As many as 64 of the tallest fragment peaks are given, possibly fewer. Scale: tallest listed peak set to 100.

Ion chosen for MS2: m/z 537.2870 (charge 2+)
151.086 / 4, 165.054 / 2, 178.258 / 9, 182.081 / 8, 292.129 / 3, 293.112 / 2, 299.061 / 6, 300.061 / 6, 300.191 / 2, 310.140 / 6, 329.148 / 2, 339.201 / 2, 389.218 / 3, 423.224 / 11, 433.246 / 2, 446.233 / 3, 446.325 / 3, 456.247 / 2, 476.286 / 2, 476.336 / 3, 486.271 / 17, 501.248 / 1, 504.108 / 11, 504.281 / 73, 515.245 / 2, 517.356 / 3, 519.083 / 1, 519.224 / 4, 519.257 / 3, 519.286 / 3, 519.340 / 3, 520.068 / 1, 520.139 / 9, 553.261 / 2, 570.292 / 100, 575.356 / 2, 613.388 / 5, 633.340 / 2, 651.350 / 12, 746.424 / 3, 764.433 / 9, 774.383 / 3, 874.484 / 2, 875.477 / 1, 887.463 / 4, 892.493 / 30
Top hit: SVLGFFIQY, 0.99
Mods: none
Precursor error: +0.1 ppm
Explained intensity: 77%
Cleavages seen: 6 of 8
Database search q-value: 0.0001
Protein match: Sodium/hydrogen exchanger 9B2 (SLC9B2, Q86UD5)
Organism: Homo sapiens
Peak labels: 182.081 is y1, 292.129 is y2-H2O, 293.112 is y2-NH3, 300.191 is b3, 310.140 is y2, 339.201 is b4-H2O, 389.218 is internal FIQ, 423.224 is y3, 476.286 is a5, 486.271 is b5-H2O, 504.281 is b5, 553.261 is y4-NH3, 570.292 is y4, 633.340 is b6-H2O, 651.350 is b6, 746.424 is b7-H2O, 764.433 is b7, 774.383 is y6, 874.484 is b8-H2O, 887.463 is y7, 892.493 is b8

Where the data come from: The sample material stems from Homo sapiens. Protease treatment was omitted before the peptides were measured. The peptide ions were fragmented by CID; the mass spectrometer was Orbitrap Fusion Lumos.